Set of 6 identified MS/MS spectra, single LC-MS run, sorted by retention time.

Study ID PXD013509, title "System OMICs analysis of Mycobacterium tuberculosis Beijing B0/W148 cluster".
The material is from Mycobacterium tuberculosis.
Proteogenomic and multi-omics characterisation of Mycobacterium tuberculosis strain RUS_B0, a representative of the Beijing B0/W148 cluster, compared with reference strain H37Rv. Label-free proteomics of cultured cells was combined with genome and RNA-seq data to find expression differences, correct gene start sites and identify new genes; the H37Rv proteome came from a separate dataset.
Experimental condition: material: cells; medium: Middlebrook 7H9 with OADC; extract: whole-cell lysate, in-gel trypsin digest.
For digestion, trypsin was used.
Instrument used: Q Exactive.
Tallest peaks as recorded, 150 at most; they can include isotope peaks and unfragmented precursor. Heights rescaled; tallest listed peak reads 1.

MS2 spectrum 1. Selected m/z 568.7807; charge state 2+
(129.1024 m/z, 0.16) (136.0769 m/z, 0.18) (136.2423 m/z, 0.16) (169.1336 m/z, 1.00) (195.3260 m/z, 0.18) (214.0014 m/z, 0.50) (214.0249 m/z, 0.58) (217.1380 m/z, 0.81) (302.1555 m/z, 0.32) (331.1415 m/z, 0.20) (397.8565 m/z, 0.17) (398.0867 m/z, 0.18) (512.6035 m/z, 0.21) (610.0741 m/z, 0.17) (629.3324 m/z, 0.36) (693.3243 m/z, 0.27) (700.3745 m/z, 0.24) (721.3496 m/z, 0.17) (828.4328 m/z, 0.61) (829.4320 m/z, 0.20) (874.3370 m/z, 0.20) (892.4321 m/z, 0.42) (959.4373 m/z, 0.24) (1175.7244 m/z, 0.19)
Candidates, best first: {"IMGAASAVGM[Oxidation]GR": 0.90}
Matched peaks: {"217.14": "a2+", "828.43": "y10-CH4SO+", "892.43": "y10+", "629.33": "y7-CH4SO+", "302.16": "b3+", "693.32": "y7+", "700.37": "y8-CH4SO+", "829.43": "y10-CH4SO+ 13C", "331.14": "int(MGAA)"}

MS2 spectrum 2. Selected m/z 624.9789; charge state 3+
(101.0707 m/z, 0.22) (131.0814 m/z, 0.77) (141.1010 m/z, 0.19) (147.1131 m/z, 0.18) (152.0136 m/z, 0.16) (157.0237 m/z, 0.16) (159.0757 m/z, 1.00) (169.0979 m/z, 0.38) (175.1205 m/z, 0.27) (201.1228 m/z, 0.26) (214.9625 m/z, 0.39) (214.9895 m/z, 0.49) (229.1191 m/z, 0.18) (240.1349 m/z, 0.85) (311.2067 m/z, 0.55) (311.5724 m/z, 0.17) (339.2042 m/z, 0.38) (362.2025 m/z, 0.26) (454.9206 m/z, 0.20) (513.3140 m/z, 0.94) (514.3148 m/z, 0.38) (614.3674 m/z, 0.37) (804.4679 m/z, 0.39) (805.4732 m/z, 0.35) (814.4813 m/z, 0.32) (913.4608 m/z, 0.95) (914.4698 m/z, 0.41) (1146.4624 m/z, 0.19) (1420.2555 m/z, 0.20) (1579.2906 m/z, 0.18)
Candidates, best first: {"SAASDAGRDPMSITPAAVR": 0.90}
Matched peaks: {"159.08": "b2+", "513.31": "y5+", "240.13": "int(PAA)", "131.08": "a2+", "514.31": "y5+ 13C", "339.20": "int(PAAV)", "614.37": "y6+", "814.48": "y8+", "175.12": "y1+", "1146.46": "b12+"}

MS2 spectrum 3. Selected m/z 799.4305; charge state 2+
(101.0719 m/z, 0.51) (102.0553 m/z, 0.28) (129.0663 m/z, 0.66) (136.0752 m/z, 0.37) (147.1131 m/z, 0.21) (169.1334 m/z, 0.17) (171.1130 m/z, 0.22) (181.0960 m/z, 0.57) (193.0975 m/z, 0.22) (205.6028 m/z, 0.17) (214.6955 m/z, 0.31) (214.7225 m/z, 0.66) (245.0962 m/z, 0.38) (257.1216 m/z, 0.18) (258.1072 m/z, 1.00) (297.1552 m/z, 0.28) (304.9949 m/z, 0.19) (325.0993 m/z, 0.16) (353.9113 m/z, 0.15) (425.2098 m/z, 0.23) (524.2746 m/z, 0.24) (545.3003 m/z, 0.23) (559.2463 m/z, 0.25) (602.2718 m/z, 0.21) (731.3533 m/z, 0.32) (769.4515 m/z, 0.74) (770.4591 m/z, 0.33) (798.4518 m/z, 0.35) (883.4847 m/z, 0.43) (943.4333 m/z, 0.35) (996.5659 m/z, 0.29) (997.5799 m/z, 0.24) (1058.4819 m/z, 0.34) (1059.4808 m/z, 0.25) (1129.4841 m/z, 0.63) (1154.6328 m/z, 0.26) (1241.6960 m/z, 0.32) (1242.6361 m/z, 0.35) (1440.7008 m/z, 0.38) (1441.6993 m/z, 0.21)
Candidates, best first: {"GAEVSSALNPAQQVVK": 0.99}
Matched peaks: {"258.11": "b3+", "769.45": "y7+", "129.07": "b2+", "101.07": "a2+", "883.48": "y8+", "770.46": "y7+ 13C", "1241.70": "y12+", "996.57": "y9+", "102.06": "immonium E", "297.16": "int(PAQ)", "1154.63": "y11+", "425.21": "int(PAQQ)", "147.11": "y1+", "602.27": "b7+"}

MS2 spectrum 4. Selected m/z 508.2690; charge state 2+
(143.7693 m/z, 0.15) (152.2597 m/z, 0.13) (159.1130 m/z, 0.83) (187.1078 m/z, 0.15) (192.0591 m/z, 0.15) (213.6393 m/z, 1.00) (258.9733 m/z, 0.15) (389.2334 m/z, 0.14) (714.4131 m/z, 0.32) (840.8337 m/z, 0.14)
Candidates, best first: {"SVDPVELEK": 0.90}
Matched peaks: {"159.11": "a2+", "714.41": "y6+", "187.11": "b2+", "389.23": "y3+"}

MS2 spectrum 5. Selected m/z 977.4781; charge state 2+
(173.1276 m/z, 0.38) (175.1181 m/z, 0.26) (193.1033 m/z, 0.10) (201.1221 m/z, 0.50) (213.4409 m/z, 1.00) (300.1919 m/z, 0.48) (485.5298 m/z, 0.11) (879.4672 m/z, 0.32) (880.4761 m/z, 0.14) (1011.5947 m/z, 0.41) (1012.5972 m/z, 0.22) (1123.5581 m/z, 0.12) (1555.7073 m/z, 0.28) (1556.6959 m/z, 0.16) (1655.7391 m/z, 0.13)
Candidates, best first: {"SLVVSSEEDEPVTMYLR": 0.90}
Matched peaks: {"201.12": "b2+", "300.19": "b3+", "173.13": "a2+", "879.47": "y7+", "1555.71": "y13+", "175.12": "y1+", "880.48": "y7+ 13C", "1123.56": "y9+"}

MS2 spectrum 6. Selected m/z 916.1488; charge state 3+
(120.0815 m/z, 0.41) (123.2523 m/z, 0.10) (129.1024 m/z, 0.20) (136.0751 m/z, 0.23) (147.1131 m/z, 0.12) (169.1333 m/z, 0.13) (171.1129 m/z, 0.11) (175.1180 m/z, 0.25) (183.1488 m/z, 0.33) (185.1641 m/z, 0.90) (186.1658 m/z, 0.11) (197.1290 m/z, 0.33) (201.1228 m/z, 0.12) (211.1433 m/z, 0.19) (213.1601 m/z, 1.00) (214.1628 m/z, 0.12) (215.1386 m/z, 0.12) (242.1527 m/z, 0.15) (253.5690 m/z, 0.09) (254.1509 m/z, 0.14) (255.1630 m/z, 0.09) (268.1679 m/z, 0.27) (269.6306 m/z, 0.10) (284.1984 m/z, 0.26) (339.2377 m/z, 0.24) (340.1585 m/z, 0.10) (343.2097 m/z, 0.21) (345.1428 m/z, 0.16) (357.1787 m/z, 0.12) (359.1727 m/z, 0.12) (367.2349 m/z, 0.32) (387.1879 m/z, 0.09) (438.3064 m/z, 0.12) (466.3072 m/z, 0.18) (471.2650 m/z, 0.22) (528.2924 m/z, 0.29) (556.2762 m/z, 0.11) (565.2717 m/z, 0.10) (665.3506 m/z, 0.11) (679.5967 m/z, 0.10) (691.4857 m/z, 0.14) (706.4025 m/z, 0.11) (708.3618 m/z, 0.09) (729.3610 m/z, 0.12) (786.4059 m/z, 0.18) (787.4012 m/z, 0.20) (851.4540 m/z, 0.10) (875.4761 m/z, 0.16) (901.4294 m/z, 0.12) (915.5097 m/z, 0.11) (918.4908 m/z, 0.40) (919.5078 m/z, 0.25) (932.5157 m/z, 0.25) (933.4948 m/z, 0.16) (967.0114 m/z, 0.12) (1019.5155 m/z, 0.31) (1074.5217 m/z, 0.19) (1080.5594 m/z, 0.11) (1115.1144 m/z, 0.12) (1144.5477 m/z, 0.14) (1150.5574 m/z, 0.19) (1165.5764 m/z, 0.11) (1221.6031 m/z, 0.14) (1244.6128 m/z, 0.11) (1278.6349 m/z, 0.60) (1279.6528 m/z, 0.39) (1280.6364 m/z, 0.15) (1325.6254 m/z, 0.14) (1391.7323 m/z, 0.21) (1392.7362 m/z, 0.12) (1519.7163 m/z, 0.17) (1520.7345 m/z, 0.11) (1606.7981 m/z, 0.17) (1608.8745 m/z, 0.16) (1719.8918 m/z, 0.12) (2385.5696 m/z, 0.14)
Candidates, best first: {"VIASTGADVAAALSGAIGAMSGPLHGGAPAR": 0.99}
Matched peaks: {"213.16": "b2+", "185.16": "a2+", "1278.63": "y14+", "528.29": "y6+", "268.17": "int(GPL)", "284.20": "b3+", "932.52": "y10+", "175.12": "y1+", "471.27": "y5+", "1391.73": "y15+", "343.21": "y3+", "1150.56": "y12+", "1606.80": "y18+", "875.48": "y9+", "345.14": "int(TGAD)", "1221.60": "y13+", "967.01": "y22++", "214.16": "b2+ 13C", "1392.74": "y15+ 13C", "1719.89": "y19+", "357.18": "int(ADVA)", "186.17": "a2+ 13C", "665.35": "y7+", "851.45": "y19-H2O++"}